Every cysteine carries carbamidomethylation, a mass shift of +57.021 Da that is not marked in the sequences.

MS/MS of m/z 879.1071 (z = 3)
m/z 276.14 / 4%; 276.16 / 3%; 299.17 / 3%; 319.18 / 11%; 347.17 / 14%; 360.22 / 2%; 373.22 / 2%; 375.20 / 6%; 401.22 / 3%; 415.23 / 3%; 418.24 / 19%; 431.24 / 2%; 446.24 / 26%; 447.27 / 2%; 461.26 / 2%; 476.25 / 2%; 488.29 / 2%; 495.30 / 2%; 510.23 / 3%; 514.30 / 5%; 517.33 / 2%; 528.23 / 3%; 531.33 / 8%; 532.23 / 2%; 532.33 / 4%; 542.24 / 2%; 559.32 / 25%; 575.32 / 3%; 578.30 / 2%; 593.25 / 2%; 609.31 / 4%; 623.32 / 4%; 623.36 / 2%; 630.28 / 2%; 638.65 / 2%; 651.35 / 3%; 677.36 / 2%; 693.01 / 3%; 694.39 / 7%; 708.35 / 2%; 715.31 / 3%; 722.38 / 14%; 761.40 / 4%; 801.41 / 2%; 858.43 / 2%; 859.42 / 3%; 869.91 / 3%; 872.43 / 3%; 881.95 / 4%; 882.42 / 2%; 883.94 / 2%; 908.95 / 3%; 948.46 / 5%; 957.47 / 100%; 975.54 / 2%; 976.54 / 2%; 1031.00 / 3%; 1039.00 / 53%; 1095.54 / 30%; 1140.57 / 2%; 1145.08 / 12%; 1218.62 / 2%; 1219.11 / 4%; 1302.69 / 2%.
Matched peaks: 276.16 y2, 517.33 y4, 761.40 y6, 975.54 y8, 858.43 y14(2+), 908.95 y15(2+), 957.47 y16(2+), 1039.00 y17(2+), 1095.54 y18(2+), 1145.08 y19(2+), 1218.62 y20(2+), 347.17 b4, 446.24 b5, 559.32 b6, 722.38 b7, 948.46 y16-H2O(2+), 319.18 a4, 418.24 a5, 694.39 a7, 276.14 internal GAF, 375.20 internal GAFV, 528.23 internal PTVDD
Putative peptide: AGAFVLYPTVDDTYFTLDELKEK
Certainty: very strong
PTMs: none | Elemental formula: C123H183N25O39 | Monoisotopic mass: 2634.3105 Da | Explained intensity: 75% | Cleavages seen: 11 of 22 | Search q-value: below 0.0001 | Protein: Chaperone protein HtpG (htpG, A0AAC9D221) | Order not shown by the fragments: A1-A3, V10-F15, T16-L17, D18-E19, L20-K21, E22-K23

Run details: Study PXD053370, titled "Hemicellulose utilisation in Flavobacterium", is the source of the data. The sample under study is from Flavobacterium sp. F52. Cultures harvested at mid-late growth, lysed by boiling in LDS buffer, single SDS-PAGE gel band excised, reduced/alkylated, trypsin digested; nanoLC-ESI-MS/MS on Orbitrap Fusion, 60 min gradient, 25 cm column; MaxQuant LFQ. Proteins were proteolysed with trypsin. The peptides were measured on Orbitrap Fusion.